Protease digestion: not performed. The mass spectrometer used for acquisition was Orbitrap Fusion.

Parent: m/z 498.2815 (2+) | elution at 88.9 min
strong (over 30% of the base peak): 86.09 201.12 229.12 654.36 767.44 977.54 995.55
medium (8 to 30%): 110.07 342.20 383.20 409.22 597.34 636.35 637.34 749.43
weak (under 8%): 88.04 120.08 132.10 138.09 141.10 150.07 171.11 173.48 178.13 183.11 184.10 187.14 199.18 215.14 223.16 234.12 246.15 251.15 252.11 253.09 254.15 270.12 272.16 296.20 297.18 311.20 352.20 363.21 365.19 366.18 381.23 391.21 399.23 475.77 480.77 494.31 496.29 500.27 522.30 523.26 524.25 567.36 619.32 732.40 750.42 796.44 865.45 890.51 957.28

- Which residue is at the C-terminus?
  Leucine or isoleucine (L/I).

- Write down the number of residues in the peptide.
  The peptide has 9 residues.

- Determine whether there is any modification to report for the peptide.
  Modifications to report: none.

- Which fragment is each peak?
  - 88.04: a1
- 110.07: H immonium
- 132.10: y1
- 171.11: int. LG
- 187.14: int. TL-CO
- 201.12: a2
- 215.14: int. TL
- 223.16: int. LH-CO
- 229.12: b2
- 246.15: y2
- 251.15: int. LH
- 252.11: int. HN
- 254.15: int. LGT-H2O
- 272.16: int. LGT
- 342.20: b3
- 352.20: int. TLH
- 365.19: y3-H2O
- 366.18: y3-NH3
- 383.20: y3
- 399.23: b4
- 409.22: int. GTLH
- 496.29: y4
- 500.27: b5
- 597.34: y5
- 636.35: y6-H2O
- 637.34: y6-NH3
- 654.36: y6
- 732.40: b7-H2O
- 749.43: y7-H2O
- 750.42: b7
- 767.44: y7
- 995.55: prec

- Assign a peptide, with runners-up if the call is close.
  DLLGTLHNL
Confidence: 99%
Could also be: none close

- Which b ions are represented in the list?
  b2, b3, b4, b5 and b7.

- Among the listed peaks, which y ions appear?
  y1, y2, y3, y4, y5, y6 and y7.

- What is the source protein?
  Protein virilizer homolog (VIRMA, Q69YN4), residues 791 to 799.

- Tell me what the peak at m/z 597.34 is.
  The peak at m/z 597.34 is assigned to y5, which represents the last 5 residues (TLHNL), charge 1+.